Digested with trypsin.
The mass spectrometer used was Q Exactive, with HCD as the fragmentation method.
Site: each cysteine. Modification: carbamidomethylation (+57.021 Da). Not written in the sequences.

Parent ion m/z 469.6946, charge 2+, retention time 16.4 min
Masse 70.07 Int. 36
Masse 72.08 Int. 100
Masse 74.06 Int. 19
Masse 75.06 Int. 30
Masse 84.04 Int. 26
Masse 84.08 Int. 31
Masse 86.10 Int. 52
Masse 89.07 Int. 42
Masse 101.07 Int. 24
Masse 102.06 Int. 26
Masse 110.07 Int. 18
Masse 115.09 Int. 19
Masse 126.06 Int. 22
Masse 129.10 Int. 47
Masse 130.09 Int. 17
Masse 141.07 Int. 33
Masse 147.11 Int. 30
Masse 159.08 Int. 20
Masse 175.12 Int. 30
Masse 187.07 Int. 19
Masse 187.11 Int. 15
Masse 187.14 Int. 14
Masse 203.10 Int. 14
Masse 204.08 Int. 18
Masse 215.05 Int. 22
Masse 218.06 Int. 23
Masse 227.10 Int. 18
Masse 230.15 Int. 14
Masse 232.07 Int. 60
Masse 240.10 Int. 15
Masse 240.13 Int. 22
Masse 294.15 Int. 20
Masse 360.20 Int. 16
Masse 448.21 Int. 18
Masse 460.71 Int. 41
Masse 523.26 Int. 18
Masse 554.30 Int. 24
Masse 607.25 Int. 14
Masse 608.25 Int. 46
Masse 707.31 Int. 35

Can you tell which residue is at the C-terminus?
It is arginine (R).

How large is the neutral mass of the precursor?
Subtract 1.00728 from the m/z and multiply the result by 2: 937.375 Da.

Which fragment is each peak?
y1 +R	175.12
y4 +ASD	448.21
y5 +C	608.25
y6 +V	707.31
b2 +AC	232.07
a2	204.08
immonium V	72.08

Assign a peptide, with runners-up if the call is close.
ACVCASDR
Certainty: 98%
Other contenders: none found

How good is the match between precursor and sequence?
The computed m/z is 469.6946; the error is therefore +0.1 ppm.

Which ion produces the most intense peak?
The peak at m/z 72.08 belongs to immonium V, i.e. the immonium ion of valine.

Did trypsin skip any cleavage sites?
There are none.

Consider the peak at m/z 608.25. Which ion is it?
The peak at m/z 608.25 is the ion y5, which here means the last 5 residues (CASDR), charge 1+.